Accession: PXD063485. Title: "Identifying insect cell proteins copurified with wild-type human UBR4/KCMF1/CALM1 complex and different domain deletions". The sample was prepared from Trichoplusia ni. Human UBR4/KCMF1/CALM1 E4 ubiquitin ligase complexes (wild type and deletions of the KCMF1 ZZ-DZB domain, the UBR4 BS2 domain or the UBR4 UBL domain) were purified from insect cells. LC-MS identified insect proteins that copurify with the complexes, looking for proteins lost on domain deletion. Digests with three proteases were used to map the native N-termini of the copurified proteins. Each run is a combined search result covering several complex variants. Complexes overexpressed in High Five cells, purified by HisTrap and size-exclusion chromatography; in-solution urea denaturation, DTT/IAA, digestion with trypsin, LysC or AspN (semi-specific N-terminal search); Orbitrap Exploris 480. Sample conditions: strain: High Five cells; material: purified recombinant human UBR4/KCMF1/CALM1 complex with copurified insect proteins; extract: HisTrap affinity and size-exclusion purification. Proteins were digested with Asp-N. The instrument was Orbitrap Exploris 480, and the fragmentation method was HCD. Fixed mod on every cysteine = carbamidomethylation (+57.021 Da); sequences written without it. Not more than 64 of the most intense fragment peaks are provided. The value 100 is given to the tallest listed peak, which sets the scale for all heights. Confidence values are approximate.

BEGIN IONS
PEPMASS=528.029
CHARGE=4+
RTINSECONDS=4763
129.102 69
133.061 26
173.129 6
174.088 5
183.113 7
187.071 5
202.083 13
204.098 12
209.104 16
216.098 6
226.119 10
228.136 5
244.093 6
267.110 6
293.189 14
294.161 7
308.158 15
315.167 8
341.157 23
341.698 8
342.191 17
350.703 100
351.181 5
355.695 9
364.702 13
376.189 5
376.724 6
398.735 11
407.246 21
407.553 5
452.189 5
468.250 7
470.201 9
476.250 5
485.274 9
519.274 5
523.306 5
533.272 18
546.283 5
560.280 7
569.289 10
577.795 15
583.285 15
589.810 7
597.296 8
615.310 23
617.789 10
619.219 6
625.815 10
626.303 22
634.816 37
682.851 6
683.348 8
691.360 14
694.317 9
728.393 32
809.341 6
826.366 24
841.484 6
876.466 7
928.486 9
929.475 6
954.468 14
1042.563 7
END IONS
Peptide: DKKNEIINSLKNELEHAN, 99%
Modified residues: none
Chemical formula: C89H149N27O32
Theoretical neutral mass: 2108.0862 Da
Share of listed intensity explained: 56%
Cleavages seen: 12 of 17
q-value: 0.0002
Protein: Nucleoprotein TPR (LOC113495827, A0A7E5VQQ7)
Location: 349-366
Species: Trichoplusia ni
Precursor neutral mass: 2108.087 Da
Fragment assignments: y1 133.061 | NS-CO internal 174.088 | y2-NH3 187.071 | NS internal 202.083 | y2 204.098 | HA internal 209.104 | NE-CO internal 216.098 | b2-H2O 226.119 | IN internal 228.136 | NE internal 244.093 | EH internal 267.110 | b5²⁺ 308.158 | INS internal 315.167 | y3 341.157 | b6-H2O²⁺ 355.695 | b6²⁺ 364.702 | y4-H2O 452.189 | y4 470.201 | KNEI internal 485.274 | y10-NH3²⁺ 569.289 | y10²⁺ 577.795 | y5 583.285 | b5-H2O 597.296 | b5 615.310 | y11-H2O²⁺ 625.815 | y11-NH3²⁺ 626.303 | y11²⁺ 634.816 | y12-NH3²⁺ 682.851 | y12-NH3²⁺ M+1 683.348 | y12²⁺ 691.360 | y6-H2O 694.317 | b6 728.393 | y7-NH3 809.341 | y7 826.366 | b7 841.484 | b15-NH3²⁺ 876.466 | y8 954.468 | b9 1042.563